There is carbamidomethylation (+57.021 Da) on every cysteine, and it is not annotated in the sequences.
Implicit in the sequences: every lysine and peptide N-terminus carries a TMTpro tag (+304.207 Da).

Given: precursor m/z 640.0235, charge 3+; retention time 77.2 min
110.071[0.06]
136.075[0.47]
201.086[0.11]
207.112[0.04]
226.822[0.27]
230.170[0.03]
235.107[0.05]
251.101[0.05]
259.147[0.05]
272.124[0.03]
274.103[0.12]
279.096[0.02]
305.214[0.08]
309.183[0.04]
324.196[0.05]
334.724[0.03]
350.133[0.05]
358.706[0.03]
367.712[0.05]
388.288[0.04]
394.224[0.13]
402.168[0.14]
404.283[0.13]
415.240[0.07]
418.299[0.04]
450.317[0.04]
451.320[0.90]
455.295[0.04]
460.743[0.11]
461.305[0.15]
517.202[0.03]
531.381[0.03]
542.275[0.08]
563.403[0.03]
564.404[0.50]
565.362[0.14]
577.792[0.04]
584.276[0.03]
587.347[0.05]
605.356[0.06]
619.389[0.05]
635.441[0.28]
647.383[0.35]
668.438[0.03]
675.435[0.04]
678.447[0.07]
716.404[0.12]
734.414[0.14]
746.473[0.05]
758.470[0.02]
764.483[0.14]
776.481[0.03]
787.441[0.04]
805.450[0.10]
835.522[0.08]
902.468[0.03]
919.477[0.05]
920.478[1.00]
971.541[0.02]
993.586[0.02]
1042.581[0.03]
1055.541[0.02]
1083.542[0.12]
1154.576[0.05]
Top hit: VGWSADYAEALK
Probability: 99%
Mods: only the fixed ones
Chemical formula: C76[13C]14H138N16[15N]4O25
Error: -0.3 ppm
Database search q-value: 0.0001
Stretches of unproven order: none
Annotation: imm(Y) 136.08; int AE 201.09; int YA-CO 207.11; int YA 235.11; int DY-CO 251.10; int AEA 272.12; int SAD 274.10; int DY 279.10; cleaved tag 305.21; int ADY 350.13; b1+ 404.28; y1+ 451.32; b2+ 461.31; y2+ 564.40; a3+ 619.39; y3+ 635.44; b3+ 647.38; b4-H2O+ 716.40; b4+ 734.41; y4-H2O+ 746.47; y4+ 764.48; b5-H2O+ 787.44; b5+ 805.45; y5+ 835.52; b6-H2O+ 902.47; b6+ 920.48; a7+ 1055.54; b7+ 1083.54; b8+ 1154.58

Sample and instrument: Protein digestion was performed with trypsin. Acquisition instrument: Orbitrap Fusion Lumos.